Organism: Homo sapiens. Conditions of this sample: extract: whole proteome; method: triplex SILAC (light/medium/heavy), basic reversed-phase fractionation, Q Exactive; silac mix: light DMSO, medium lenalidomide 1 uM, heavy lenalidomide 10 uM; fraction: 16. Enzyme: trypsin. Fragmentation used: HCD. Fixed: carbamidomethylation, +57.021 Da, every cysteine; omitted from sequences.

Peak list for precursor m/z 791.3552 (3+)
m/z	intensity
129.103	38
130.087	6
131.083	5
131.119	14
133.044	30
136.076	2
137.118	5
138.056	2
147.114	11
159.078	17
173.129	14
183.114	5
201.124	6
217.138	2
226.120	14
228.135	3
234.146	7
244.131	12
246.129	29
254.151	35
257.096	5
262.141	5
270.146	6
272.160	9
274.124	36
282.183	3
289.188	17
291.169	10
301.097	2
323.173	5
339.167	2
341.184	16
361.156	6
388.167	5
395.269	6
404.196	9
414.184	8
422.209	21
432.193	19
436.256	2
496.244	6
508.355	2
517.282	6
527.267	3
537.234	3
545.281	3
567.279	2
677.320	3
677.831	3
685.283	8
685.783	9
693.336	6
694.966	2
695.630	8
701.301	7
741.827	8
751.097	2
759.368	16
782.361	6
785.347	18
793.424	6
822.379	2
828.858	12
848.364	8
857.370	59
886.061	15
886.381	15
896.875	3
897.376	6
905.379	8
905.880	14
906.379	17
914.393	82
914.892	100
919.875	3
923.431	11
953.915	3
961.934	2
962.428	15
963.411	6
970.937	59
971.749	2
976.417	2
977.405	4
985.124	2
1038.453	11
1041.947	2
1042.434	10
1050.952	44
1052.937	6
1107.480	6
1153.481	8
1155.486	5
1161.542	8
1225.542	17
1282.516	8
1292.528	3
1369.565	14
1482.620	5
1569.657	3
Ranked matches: {"ASLCLNGSSLSEDDTERDMGSK": "secure"}
Calculated mass: 2371.0268 Da
Mass error: +7.2 ppm
Cleavages seen: 20 of 21
Taxon: Homo sapiens
Measured neutral mass: 2371.044 Da
Order not shown by the fragments: A1-S2
Fragment assignments:
- 914.892: y(17)^2+ 13C
- 914.393: y(17)^2+
- 970.937: y(18)^2+
- 857.370: y(16)^2+
- 1050.952: y(19)^2+
- 129.103: y(1)-H2O
- 274.124: internal LC
- 254.151: b(3)-H2O
- 133.044: immonium C(cam)
- 246.129: internal LC-CO
- 422.209: y(4)
- 432.193: b(4)
- 785.347: y(14)^2+
- 906.379: y(17)-NH3^2+ 13C
- 159.078: b(2)
- 962.428: y(18)-NH3^2+
- 905.880: y(17)-NH3^2+
- 1369.565: y(12)
- 173.129: internal SL-CO
- 828.858: y(15)^2+
- 1038.453: y(9)
- 147.114: y(1)
- 923.431: y(8)
- 1042.434: y(19)-NH3^2+
- 291.169: y(3)
- 272.160: b(3)
- 404.196: y(4)-H2O
- 685.783: y(12)^2+ 13C
- 685.283: y(12)^2+
- 848.364: y(16)-H2O^2+
- 414.184: b(4)-H2O
- 1282.516: y(11)
- 741.827: y(13)^2+
- 1153.481: y(10)
- 905.379: y(17)-H2O^2+
- 234.146: y(2)
- 1107.480: y(20)^2+
- 517.282: a(5)
- 201.124: internal SL
- 130.087: y(1)-NH3
- 361.156: internal SLC
- 693.336: y(6)
- 388.167: internal CLN
- 183.114: internal SL-H2O
- 131.083: a(2)
- 1482.620: y(13)
- 545.281: b(5)
- 1569.657: y(14)
- 527.267: b(5)-H2O
- 228.135: internal LN
- 537.234: y(5)
- 961.934: y(18)-H2O^2+
- 822.379: y(7)
- 1041.947: y(19)-H2O^2+